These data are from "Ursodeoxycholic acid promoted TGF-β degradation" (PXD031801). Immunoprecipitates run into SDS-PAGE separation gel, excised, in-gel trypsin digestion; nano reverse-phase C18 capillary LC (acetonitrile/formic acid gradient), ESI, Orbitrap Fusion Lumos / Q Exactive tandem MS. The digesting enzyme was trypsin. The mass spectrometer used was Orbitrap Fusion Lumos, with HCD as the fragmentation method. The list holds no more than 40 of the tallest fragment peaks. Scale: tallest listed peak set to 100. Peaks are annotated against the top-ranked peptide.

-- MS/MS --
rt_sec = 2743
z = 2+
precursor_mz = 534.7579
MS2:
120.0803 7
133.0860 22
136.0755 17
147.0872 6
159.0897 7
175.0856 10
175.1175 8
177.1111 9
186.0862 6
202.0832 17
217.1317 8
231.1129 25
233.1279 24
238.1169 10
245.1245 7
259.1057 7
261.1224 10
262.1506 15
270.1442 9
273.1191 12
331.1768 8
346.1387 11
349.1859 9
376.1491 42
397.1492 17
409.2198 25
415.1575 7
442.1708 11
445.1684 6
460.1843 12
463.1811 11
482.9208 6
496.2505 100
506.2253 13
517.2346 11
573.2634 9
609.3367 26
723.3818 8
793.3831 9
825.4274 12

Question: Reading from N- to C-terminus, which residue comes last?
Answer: Residue: arginine (R).

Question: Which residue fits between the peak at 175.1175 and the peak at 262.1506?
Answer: Delta = 87.0331; match: serine (S) (residue mass 87.0320).

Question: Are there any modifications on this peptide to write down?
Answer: Yep: cyclisation to pyroglutamate on the N-terminus.

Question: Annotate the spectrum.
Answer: 175.1175 y1 +R, 262.1506 y2 +S, 409.2198 y3 +F, 496.2505 y4 +S, 609.3367 y5 +I, 723.3818 y6 +N, 259.1057 b2 +[-17.0265]-QF, 346.1387 b3 +S, 460.1843 b4 +N, 573.2634 b5 +I, 245.1245 y2-NH3, 793.3831 y7-NH3, 442.1708 b4-H2O, 231.1129 a2, 202.0832 SN internal, 120.0803 immonium F

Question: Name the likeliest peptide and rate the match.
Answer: {"[-17.0265]-QFSNISFSR": "99%"}

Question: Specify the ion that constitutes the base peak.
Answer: The ion at m/z 496.2505 is y4, corresponding to the last 4 residues (SFSR), charge 1+.

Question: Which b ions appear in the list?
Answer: b2, b3, b4 and b5.

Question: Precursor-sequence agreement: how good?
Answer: That is an error of -2.2 ppm, since the calculated m/z is 534.7591.